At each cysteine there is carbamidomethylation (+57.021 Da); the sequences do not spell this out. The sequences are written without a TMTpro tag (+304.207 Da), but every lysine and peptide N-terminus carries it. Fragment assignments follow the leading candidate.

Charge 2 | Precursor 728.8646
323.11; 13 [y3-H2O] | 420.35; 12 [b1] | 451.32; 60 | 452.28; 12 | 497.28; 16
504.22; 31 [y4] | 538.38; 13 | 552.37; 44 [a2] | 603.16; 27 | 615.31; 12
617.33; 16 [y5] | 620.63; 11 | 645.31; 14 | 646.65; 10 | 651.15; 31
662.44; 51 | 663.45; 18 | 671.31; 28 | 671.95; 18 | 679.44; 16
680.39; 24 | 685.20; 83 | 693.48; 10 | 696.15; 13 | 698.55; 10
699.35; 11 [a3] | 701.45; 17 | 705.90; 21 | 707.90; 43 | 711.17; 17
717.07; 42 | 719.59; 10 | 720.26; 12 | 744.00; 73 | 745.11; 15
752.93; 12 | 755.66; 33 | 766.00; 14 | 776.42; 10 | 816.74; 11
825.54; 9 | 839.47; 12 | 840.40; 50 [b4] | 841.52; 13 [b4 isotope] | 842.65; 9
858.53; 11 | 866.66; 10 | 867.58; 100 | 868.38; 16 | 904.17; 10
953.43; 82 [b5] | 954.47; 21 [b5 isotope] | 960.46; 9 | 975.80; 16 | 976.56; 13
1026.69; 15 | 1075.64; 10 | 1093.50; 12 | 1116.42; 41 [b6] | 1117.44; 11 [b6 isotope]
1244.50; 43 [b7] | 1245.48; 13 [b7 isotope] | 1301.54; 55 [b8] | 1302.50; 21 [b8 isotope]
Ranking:
* DCFIIYQGH (prob. 98%)
PTMs: only the fixed ones | Formula: C60[13C]7H98N14[15N]2O18S | Mass error: +0.4 ppm | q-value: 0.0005 | Protein match: NADH-ubiquinone oxidoreductase 75 kDa subunit, mitochondrial (NDUFS1, P28331) | Residues: 563-571 | Organism: Homo sapiens | Observed mass: 1455.715 Da | Specificity: one end was not made by the enzyme | Order taken from the database: C2-I4

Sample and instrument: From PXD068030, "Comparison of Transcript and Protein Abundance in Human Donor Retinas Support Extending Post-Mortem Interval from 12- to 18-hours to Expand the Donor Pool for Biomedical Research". Sample: Homo sapiens. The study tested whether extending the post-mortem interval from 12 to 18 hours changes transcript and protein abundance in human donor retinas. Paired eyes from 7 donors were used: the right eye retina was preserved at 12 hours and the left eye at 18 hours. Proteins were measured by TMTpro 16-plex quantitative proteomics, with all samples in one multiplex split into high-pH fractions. The sample: material: retina (macular punch inferior to fovea); mixed in multiplex: post-mortem interval 12 h and 18 h, 7 donors; fraction: high pH fraction 22% acetonitrile. Protease for the digest: trypsin. Acquisition details: instrument Orbitrap Eclipse, fragmentation CID. The fragment scans are low resolution (about ±0.5 m/z).